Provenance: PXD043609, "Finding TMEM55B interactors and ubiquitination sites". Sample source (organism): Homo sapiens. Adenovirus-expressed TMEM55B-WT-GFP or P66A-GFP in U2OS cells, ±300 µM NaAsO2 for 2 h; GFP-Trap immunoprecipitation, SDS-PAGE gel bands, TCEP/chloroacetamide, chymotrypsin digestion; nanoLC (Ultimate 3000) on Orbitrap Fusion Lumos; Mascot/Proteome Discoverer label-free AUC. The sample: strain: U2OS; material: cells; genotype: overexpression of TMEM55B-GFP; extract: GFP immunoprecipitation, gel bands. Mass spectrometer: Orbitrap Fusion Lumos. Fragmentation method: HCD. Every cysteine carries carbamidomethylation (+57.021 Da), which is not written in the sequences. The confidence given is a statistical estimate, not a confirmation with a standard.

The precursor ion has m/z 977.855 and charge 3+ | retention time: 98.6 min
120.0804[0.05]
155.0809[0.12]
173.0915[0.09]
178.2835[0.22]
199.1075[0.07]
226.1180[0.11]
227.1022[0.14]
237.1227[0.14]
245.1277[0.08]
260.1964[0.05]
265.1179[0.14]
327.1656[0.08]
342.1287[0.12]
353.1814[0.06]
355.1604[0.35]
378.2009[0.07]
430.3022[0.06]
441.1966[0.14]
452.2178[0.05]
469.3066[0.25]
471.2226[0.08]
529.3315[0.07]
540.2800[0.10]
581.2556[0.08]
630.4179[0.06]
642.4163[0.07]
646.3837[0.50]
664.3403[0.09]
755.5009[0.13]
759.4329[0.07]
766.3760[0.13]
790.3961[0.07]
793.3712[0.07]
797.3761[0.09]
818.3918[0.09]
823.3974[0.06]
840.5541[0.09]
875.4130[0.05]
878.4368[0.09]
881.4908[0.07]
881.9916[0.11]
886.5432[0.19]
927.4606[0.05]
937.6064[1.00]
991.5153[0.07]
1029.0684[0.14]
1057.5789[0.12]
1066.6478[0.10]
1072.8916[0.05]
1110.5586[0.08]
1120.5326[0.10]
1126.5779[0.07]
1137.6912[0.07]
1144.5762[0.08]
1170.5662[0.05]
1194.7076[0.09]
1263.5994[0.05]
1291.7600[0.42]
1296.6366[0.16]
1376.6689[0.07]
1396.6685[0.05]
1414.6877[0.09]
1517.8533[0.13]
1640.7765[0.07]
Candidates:
* TYLPDEVGPPTPFPEPGAEPPLTVGLLK: near certain
Intensity explained: 72% | Protein: BLOC-2 complex member HPS6 (HPS6, Q86YV9) | Species: Homo sapiens | Observed mass: 2930.543 Da | Order not shown by the fragments: T1-Y2, P4-V7, P9-T11, P12-F13, P14-E15, P21-L22, T23-V24, G25-L26, L27-K28
Peak annotations: immonium F at 120.08 | int(GP) at 155.08 | int(PT) at 199.11 | int(PGA) at 226.12 | int(PE) at 227.10 | a2 at 237.12 | int(PF) at 245.13 | y2 at 260.20 | b2 at 265.12 | int(PDE) at 342.13 | int(GPPT) at 353.18 | int(EPGA) at 355.16 | b3 at 378.20 | y4 at 430.30 | int(PDEV) at 441.20 | y9^2 at 469.31 | int(PFPE) at 471.22 | int(PPTPF) at 540.28 | int(PEPGAE) at 581.26 | y6 at 630.42 | y13^2 at 646.38 | y15^2 at 759.43 | a7 at 790.40 | b7 at 818.39 | y8 at 840.55 | b8 at 875.41 | y17^2 at 881.49 | y17^2+i at 881.99 | y9 at 937.61 | y20^2 at 1029.07 | y21^2 at 1057.58 | y10 at 1066.65 | y11 at 1137.69 | b11 at 1170.57 | y12 at 1194.71 | y13 at 1291.76 | b13-H2O at 1396.67 | b13 at 1414.69 | y15 at 1517.85 | b15 at 1640.78